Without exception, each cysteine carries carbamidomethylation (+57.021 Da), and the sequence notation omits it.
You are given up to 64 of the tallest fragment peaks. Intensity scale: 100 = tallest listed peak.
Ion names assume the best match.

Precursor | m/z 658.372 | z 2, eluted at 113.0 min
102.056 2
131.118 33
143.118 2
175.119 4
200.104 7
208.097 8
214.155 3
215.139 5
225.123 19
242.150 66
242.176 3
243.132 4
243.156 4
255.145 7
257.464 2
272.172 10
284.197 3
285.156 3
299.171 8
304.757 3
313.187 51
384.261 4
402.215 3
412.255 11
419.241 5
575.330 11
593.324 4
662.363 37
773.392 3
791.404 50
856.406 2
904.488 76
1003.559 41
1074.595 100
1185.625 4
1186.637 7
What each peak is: 175.119 y_1+ | 272.172 y_2+ | 419.241 y_3+ | 575.330 y_5+ | 662.363 y_6+ | 791.404 y_7+ | 904.488 y_8+ | 1003.559 y_9+ | 1074.595 y_10+ | 242.150 b_2+ | 313.187 b_3+ | 412.255 b_4+ | 255.145 y_2-NH3+ | 402.215 y_3-NH3+ | 773.392 y_7-H2O+ | 1185.625 y_11-NH3+ | 225.123 b_2-NH3+ | 214.155 a_2+ | 384.261 a_4+ | 200.104 int(QA) | 215.139 int(IE-CO) | 243.132 int(IE) | 284.197 int(AVI) | 299.171 int(QAV) | 102.056 imm(E)
Putative peptide: IQAVIESGVFPR (confident, 99%)
Monoisotopic mass: 1314.7296 Da
Intensity explained: 88%
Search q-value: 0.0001
Order not shown by the fragments: I1-Q2, G8-V9

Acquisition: Digestion of the proteins employed trypsin. Mass spectrometer: Q Exactive.